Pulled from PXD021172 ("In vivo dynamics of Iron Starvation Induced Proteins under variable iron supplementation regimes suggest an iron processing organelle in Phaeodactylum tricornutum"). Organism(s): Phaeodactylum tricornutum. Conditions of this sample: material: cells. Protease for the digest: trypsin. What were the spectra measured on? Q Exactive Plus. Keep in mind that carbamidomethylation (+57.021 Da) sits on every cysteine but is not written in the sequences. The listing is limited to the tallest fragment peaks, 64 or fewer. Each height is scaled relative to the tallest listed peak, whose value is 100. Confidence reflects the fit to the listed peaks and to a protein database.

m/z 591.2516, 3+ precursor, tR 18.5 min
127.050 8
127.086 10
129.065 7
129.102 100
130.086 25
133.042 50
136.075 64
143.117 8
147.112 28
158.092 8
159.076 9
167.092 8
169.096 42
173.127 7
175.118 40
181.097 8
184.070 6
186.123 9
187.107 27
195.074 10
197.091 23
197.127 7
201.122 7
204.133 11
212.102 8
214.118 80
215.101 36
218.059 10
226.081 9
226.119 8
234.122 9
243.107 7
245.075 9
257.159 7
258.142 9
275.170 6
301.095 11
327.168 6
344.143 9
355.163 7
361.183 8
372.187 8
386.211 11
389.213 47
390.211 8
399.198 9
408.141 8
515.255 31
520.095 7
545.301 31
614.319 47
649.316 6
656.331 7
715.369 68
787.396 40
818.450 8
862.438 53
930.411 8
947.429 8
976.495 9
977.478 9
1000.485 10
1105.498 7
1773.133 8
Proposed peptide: VDEYCGTCGGQGVNQK [0.99]
Mods: only the fixed ones | Elemental formula: C70H110N22O28S2 | Theoretical neutral mass: 1770.7301 Da | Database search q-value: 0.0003 | Protein: Molecular chaperone DnaJ (PTTT1_LOCUS7424, A0A8J9S3G5) | Neutral mass: 1770.733 Da | Residues whose order the peaks leave open: V1-D2, Y4-C5, G6-T7, G9-Q11, G12-V13
Fragment ions: 147.112: y1, 275.170: y2, 389.213: y3, 545.301: y5, 787.396: y8, 947.429: y9, 1105.498: y11, 215.101: b2, 344.143: b3, 129.102: y1-H2O, 130.086: y1-NH3, 257.159: y2-H2O, 258.142: y2-NH3, 372.187: y3-NH3, 656.331: y6-NH3, 930.411: y9-NH3, 197.091: b2-H2O, 187.107: a2, 243.107: internal-GGQ, 399.198: internal-QGVN, 408.141: internal-DEY, 133.042: imm C(cam), 136.075: imm Y